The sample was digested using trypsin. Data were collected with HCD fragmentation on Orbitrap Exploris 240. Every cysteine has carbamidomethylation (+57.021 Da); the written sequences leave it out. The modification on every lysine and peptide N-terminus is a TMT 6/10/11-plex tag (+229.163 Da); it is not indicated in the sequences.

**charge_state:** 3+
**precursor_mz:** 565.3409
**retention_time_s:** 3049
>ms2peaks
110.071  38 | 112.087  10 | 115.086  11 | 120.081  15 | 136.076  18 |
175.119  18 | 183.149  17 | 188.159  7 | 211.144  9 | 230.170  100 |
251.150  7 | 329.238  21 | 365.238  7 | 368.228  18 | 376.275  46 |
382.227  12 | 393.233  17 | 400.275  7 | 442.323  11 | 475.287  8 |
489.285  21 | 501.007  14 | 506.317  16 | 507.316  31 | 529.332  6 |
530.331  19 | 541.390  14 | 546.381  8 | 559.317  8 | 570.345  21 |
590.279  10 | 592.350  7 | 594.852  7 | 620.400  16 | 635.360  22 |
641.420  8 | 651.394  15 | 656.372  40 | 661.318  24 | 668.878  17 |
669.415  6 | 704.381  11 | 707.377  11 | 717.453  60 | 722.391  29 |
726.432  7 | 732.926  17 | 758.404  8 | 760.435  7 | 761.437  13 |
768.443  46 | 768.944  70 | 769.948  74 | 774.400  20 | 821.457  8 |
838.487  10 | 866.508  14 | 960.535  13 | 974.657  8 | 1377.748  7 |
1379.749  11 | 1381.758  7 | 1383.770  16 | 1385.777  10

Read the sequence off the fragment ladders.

The precursor sits at m/z 565.3409 with charge 3+, so the neutral mass is 1693.001 Da.

Beginning at water plus a proton (19.018), read the y ions from the C-terminus:
y1 376.275: +357.257 = K(+229.16)
y2 507.316: +131.041 = M
y3 620.400: +113.084 = L/I
y4 717.453: +97.053 = P
From the final y ion to the full peptide (MH+): 976.56 = an unread stretch

b-ion ladder, read starting at the N-terminus, from a single proton (1.007):
b1 393.233: +392.226 = Y with the terminal +229.16
b2 506.317: +113.084 = L/I
b3 635.360: +129.043 = E
b4 722.391: +87.031 = S
b5 821.457: +99.066 = V

Given the precursor mass, the b ion at 821.457 and the y ion at 717.453 break bonds that are 156.11 apart: R

The matched sequence, YLESVRPLMK, has a theoretical mass of 1693.000 Da. Telling L from I takes more than these masses.

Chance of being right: 0.99
Fragment annotation: 376.275 y1 | 507.316 y2 | 620.400 y3 | 717.453 y4 | 530.331 y7(2+) | 594.852 y8(2+) | 651.394 y9(2+) | 393.233 b1 | 506.317 b2 | 635.360 b3 | 722.391 b4 | 821.457 b5 | 489.285 b6(2+) | 704.381 b4-H2O | 960.535 b6-NH3 | 365.238 a1 | 112.087 imm(R-NH3) | 136.076 imm(Y) | 230.170 intact tag